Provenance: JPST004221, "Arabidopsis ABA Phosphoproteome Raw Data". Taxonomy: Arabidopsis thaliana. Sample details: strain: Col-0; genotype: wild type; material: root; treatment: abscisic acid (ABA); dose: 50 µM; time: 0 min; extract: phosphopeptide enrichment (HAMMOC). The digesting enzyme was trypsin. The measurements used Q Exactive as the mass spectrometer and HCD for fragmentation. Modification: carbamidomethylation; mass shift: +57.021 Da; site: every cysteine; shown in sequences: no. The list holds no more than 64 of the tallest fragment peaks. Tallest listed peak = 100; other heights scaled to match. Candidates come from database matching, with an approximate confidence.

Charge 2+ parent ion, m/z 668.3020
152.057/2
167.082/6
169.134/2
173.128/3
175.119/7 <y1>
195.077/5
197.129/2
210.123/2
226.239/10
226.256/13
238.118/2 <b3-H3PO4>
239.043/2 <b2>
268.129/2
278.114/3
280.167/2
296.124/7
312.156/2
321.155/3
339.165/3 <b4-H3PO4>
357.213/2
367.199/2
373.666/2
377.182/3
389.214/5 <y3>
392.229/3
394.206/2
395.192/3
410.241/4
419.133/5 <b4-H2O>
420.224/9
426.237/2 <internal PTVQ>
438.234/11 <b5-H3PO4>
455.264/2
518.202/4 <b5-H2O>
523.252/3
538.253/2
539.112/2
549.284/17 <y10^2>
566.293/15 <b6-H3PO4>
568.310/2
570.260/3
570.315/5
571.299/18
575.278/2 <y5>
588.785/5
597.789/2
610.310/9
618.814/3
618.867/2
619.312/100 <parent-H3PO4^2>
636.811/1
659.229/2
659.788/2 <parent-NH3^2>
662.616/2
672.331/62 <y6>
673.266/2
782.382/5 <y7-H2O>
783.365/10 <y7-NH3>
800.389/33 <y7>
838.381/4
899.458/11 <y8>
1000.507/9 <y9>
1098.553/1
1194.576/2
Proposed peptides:
1. AS[Phospho]PTVQPADVDR [0.99]
Modified residues: phosphorylation on S2; Formula: C52H87N16O23P; Mass error: +2.0 ppm; Explained intensity: 65%; Backbone bonds with an ion: 8 of 11; Measured neutral mass: 1334.589 Da; Stretches of unproven order: A1-S2, A8-D9, V10-D11